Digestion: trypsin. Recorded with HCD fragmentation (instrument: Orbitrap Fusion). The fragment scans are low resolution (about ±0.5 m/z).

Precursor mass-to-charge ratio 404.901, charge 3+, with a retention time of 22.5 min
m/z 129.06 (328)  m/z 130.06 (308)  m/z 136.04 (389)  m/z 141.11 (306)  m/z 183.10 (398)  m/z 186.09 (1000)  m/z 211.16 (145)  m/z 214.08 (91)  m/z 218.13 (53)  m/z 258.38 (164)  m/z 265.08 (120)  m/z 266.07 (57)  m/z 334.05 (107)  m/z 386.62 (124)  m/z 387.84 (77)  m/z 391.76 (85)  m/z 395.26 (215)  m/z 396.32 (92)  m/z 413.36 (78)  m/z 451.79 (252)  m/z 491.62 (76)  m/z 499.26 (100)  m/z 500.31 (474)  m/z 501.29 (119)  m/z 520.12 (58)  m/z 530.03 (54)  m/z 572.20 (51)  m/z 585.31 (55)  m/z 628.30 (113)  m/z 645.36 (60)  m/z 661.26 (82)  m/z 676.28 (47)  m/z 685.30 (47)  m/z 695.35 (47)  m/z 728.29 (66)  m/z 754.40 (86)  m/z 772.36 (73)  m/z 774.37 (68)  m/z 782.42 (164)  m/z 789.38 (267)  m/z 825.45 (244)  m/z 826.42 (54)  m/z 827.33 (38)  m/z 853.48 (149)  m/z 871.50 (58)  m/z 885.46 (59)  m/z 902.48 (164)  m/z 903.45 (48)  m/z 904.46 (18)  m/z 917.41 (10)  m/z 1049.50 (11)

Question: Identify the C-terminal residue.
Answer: Lysine, symbol K.

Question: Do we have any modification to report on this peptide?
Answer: None to report.

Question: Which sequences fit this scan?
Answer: NVPIIRMNGAK (prob. 0.99)

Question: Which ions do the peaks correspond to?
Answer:
a2: 186.09
y9^2: 500.31
y1-18: 129.06
y7: 789.38
y8^2: 451.79
y7^2: 395.26
y8: 902.48
y9^3: 334.05
b2: 214.08
y7-17: 772.36
y8-17: 885.46
y5: 520.12
y2: 218.13
y8 M+1: 903.45
y6: 676.28
b10-17: 1049.50

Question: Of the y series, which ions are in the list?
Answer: y2, y5, y6, y7, y8 and y9.

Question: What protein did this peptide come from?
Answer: Zona pellucida sperm-binding protein 3 (XELAEV_18019354mg, A0A974HUC6), residues 152 to 162; number of other genes with the same peptide: 2.

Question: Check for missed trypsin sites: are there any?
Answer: Yes: after R6 (1 in all).